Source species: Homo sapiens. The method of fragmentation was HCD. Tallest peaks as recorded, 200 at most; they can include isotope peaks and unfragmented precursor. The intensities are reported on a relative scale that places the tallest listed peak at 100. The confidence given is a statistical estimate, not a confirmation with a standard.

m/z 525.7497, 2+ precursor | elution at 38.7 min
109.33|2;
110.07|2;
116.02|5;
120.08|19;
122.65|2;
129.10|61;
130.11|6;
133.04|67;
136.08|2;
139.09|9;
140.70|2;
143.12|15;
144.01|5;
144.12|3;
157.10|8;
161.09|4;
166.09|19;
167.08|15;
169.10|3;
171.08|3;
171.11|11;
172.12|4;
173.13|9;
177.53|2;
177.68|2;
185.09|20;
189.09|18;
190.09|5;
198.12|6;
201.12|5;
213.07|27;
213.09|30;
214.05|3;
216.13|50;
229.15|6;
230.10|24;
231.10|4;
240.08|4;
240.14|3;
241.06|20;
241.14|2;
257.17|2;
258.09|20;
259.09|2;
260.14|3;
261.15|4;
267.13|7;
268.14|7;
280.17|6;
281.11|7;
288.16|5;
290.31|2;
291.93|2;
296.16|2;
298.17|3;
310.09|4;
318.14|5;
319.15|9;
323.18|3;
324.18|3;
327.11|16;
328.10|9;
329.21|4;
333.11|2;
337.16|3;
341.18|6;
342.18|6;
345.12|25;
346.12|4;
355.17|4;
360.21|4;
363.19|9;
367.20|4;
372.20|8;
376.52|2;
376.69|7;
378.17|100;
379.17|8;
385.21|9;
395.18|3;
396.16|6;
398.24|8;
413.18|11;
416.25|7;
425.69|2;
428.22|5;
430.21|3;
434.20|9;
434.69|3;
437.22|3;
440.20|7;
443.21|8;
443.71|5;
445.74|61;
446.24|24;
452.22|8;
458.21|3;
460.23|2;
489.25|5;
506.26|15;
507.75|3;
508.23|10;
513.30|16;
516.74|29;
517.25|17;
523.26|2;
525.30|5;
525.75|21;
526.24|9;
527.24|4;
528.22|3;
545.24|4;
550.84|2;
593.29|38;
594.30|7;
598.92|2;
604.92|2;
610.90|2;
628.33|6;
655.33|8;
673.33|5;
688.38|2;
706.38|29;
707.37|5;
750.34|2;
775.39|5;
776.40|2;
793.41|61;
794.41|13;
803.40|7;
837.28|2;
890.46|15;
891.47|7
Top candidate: C(cam)PSLSKPDF (firm)
Molecular formula: C46H71N11O15S
Precursor error: -0.3 ppm
Matched intensity: 67%
Backbone bonds with an ion: 8 of 8
Taxon: Homo sapiens
Observed mass: 1049.485 Da
Peaks accounted for: y1 +F = 166.09, y2 +D = 281.11, y3 +P = 378.17, y4 +K = 506.26, y5 +S = 593.29, y6 +L = 706.38, y7 +S = 793.41, y8 +P = 890.46, y8^2 = 445.74, b2 +C(cam)P = 258.09, b3 +S = 345.12, b4 +L = 458.21, b5 +S = 545.24, b6 +K = 673.33, b8^2 +PD = 443.21, y7-H2O = 775.39, y8-NH3^2 = 437.22, b2-H2O = 240.08, b3-H2O = 327.11, b4-H2O = 440.20, b6-H2O = 655.33, b7-H2O^2 = 376.69, b8-H2O^2 = 434.20, b8-NH3^2 = 434.69, a1 = 133.04, a2 = 230.10, a4 = 430.21, a5 = 517.25, prec-H2O^2 = 516.74, prec^2 = 525.75, PS-CO internal = 157.10, PS-H2O internal = 167.08, SL-CO internal = 173.13, PS internal = 185.09, SK-H2O internal = 198.12, SL internal = 201.12, PD internal = 213.09, SK internal = 216.13, SLS internal = 288.16, KPD internal = 341.18, PSLS internal = 385.21, SLSK internal = 416.25, SKPD internal = 428.22, PSLSK internal = 513.30, Imm-F = 120.08, a2+i = 231.10, b3+i = 346.12, y3+i = 379.17, b8^2+i = 443.71, y8^2+i = 446.24, y5+i = 594.30, y6+i = 707.37, y7-H2O+i = 776.40, y7+i = 794.41, y8+i = 891.47